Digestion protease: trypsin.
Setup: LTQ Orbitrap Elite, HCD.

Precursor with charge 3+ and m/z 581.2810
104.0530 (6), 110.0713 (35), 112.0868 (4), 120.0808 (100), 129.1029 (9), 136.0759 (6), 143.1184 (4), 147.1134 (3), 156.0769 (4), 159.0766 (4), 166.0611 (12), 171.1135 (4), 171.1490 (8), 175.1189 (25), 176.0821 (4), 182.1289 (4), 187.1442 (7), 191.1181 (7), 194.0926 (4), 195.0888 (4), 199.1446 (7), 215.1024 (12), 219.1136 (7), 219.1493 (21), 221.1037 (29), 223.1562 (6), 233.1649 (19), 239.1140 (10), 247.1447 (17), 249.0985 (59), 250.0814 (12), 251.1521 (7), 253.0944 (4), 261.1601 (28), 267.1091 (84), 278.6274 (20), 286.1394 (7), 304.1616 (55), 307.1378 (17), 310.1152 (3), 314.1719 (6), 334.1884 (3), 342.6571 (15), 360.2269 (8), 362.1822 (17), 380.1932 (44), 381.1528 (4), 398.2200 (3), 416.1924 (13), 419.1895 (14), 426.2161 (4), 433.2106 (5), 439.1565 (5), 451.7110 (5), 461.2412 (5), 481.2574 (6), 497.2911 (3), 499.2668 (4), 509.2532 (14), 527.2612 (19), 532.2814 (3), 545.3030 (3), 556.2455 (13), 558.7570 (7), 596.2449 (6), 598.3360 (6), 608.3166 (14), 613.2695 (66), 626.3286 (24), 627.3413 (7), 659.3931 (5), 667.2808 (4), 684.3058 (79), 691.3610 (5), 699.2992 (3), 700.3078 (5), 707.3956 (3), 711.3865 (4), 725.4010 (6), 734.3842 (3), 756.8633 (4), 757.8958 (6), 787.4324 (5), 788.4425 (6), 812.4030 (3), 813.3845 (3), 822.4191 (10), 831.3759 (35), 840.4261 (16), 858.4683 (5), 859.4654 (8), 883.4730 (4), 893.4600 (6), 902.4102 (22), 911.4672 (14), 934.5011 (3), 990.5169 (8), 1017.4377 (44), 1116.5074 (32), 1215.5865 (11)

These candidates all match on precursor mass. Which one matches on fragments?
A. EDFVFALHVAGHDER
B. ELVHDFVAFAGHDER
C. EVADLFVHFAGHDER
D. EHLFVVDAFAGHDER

The answer is EHLFVVDAFAGHDER, option D.

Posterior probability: 99%
Labelled peaks: immonium F 120.0808 | b(2) 267.1091 | y(6) 684.3058 | y(5) 613.2695 | b(2)-H2O 249.0985 | y(2) 304.1616 | b(3) 380.1932 | y(9) 1017.4377 | y(7) 831.3759 | immonium H 110.0713 | y(10) 1116.5074 | internal LF 261.1601 | y(1) 175.1189 | b(5) 626.3286 | y(8) 902.4102 | internal FV-CO 219.1493 | y(4)²⁺ 278.6274 | internal LF-CO 233.1649 | b(4) 527.2612 | y(5)²⁺ 307.1378 | b(3)-H2O 362.1822 | internal FV 247.1447 | b(7) 840.4261 | y(6)²⁺ 342.6571 | b(8) 911.4672 | b(4)-H2O 509.2532 | y(3) 419.1895 | b(5)-H2O 608.3166 | y(4) 556.2455 | y(7)²⁺ 416.1924 | internal VD 215.1024 | y(11) 1215.5865 | a(2) 239.1140 | b(7)-H2O 822.4191 | internal VV-CO 171.1490 | internal LFV 360.2269 | internal VDA 286.1394 | internal AF 219.1136 | y(10)²⁺ 558.7570 | internal AF-CO 191.1181 | internal HL 251.1521 | internal VV 199.1446 | b(6) 725.4010 | a(5) 598.3360 | y(5)-NH3 596.2449 | internal VVD 314.1719 | b(8)-H2O 893.4600 | internal HL-CO 223.1562 | y(8)²⁺ 451.7110 | internal VDAF 433.2106 | internal FVVD 461.2412 | internal GHDE 439.1565 | internal GH 195.0888 | internal HD 253.0944 | internal AGHD 381.1528 | a(4) 499.2668 | y(6)-NH3 667.2808 | immonium R-NH3 112.0868 | a(8) 883.4730 | internal HLFV 497.2911 | internal HLF 398.2200 | internal GHD 310.1152